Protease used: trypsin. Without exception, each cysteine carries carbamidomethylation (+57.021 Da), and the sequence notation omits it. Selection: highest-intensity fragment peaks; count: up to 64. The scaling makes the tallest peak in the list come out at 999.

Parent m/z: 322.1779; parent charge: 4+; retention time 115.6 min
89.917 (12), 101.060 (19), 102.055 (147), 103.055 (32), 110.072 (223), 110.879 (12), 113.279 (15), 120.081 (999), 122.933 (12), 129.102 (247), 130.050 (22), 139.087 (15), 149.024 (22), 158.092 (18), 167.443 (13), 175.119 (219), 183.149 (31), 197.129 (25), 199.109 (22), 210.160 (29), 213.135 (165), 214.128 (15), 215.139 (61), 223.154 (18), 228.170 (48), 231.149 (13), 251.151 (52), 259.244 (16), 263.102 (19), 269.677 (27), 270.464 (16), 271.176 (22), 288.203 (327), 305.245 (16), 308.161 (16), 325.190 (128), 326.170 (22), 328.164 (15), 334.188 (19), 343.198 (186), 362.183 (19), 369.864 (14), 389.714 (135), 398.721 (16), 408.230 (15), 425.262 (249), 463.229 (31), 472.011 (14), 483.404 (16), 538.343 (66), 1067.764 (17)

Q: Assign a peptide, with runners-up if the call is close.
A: KVDFEELHLR (prob. 99%)

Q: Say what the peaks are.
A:
* 102.06 = imm(E)
* 110.07 = imm(H)
* 120.08 = imm(F)
* 158.09 = y1-NH3
* 175.12 = y1
* 210.16 = b2-H2O
* 213.14 = y3(2+)
* 223.15 = internal-LH-CO
* 228.17 = b2
* 251.15 = internal-LH
* 263.10 = internal-DF
* 269.68 = y4(2+)
* 271.18 = y2-NH3
* 288.20 = y2
* 325.19 = b3-H2O
* 326.17 = b3-NH3
* 343.20 = b3
* 389.71 = y6-H2O(2+)
* 398.72 = y6(2+)
* 425.26 = y3
* 538.34 = y4

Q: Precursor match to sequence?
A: Using the theoretical m/z of 322.1779, one obtains an error of -0.1 ppm.